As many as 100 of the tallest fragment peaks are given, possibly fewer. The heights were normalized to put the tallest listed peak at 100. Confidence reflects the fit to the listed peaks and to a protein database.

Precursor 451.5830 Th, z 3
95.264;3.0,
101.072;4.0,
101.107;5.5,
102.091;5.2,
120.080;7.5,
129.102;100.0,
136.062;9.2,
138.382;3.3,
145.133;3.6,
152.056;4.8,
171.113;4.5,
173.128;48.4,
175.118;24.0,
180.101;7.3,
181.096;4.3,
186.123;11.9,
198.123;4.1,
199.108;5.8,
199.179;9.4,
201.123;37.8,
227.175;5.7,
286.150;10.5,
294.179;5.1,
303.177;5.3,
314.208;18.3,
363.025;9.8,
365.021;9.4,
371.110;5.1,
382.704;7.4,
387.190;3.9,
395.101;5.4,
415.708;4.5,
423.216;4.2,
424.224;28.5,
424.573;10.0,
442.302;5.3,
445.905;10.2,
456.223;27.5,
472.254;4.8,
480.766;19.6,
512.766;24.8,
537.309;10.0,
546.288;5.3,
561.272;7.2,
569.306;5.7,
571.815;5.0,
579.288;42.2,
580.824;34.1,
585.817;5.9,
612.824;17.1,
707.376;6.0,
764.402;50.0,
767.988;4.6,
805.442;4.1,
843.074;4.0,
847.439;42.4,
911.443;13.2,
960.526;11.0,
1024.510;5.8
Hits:
1. KSLLM(+15.99)GKEFQR | 99%
Modifications: oxidation on M5
Molecular formula: C59H101N17O17S
Monoisotopic mass: 1351.7282 Da
Mass error: -0.8 ppm
Bond coverage: 9 of 10
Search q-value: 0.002
Organism: Homo sapiens
Observed mass: 1351.727 Da
Labelled peaks: 175.118 y(1), 303.177 y(2), 579.288 y(4), 707.376 y(5), 764.402 y(6), 382.704 y(6)++, 911.443 y(7), 456.223 y(7)++, 1024.510 y(8), 512.766 y(8)++, 569.306 y(9)++, 612.824 y(10)++, 442.302 b(4), 286.150 y(2)-NH3, 561.272 y(4)-H2O, 847.439 y(7)-CH4SO, 424.224 y(7)-CH4SO++, 960.526 y(8)-CH4SO, 480.766 y(8)-CH4SO++, 537.309 y(9)-CH4SO++, 580.824 y(10)-CH4SO++, 198.123 b(2)-H2O, 199.108 b(2)-NH3, 101.107 a(1), 445.905 prec-NH3+++, 314.208 internal SLL, 101.072 Imm-Q, 120.080 Imm-F

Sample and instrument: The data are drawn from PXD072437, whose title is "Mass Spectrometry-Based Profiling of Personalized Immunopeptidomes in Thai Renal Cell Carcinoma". Origin (species): Homo sapiens. Recorded for this sample: material: kidney tumour tissue; clinical group: renal cell carcinoma; extract: HLA class I immunopeptides (W6/32 immunoprecipitation); fraction: 2. A protease was not used on the sample before the peptides were measured. For these measurements the instrument was Q Exactive HF.